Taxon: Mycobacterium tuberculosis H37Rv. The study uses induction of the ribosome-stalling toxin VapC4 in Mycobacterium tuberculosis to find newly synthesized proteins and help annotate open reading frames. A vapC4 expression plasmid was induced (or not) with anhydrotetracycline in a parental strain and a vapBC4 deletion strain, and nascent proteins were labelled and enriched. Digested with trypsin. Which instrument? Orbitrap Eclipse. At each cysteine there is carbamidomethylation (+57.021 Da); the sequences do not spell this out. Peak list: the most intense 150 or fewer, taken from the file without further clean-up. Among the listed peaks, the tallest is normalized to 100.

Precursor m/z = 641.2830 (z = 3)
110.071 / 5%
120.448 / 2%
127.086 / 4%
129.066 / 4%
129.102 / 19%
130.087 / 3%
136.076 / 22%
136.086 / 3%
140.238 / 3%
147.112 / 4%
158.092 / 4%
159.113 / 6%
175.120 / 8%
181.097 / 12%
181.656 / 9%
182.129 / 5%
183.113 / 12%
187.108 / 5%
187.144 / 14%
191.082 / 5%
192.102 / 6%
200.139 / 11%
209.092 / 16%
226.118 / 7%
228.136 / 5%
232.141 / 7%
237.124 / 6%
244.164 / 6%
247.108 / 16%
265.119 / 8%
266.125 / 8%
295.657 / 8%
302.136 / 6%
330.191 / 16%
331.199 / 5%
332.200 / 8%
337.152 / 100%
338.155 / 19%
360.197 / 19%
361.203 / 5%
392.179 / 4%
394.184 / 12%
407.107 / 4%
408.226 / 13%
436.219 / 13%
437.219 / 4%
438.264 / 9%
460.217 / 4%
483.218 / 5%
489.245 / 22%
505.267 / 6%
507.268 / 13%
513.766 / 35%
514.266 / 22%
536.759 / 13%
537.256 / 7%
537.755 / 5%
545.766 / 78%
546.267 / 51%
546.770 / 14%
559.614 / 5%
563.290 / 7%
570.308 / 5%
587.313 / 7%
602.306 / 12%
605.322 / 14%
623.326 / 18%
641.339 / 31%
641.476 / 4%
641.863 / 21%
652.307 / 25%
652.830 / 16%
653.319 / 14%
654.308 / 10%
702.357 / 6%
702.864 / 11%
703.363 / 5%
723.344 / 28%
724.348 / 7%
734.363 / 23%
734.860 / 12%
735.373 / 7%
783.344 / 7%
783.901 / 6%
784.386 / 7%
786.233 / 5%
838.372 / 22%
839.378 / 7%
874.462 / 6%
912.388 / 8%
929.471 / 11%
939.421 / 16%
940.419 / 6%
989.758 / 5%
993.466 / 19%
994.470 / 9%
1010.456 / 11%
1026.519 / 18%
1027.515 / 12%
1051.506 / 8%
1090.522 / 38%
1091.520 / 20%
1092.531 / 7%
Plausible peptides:
1. GAHQLM(+15.99)EEATDAYEQGR (prob. 99%)
PTMs: oxidation on M6 | Monoisotopic mass: 1920.8272 Da | Precursor error: -0.0 ppm | Matched intensity: 21% | Bond coverage: 14 of 16 | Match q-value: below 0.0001 | Source protein: Probable cysteine desulfurase (csd, P9WQ69) | Taxon: Mycobacterium tuberculosis | Precursor neutral mass: 1920.827 Da
Fragment annotation:
  723.344 y6
  652.307 y5
  136.076 Y immonium
  838.372 y7
  489.245 y4
  360.197 y3
  939.421 y8
  507.268 b5
  394.184 b4
  1010.456 y9
  654.308 b6
  912.388 b8
  175.120 y1
  724.348 y6 13C
  783.344 b7
  839.378 y7 13C
  232.141 y2
  302.136 internal EAT
  940.419 y8 13C
  361.203 y3 13C
  110.071 H immonium
  392.179 b7^2
  158.092 y1-NH3
  129.066 b2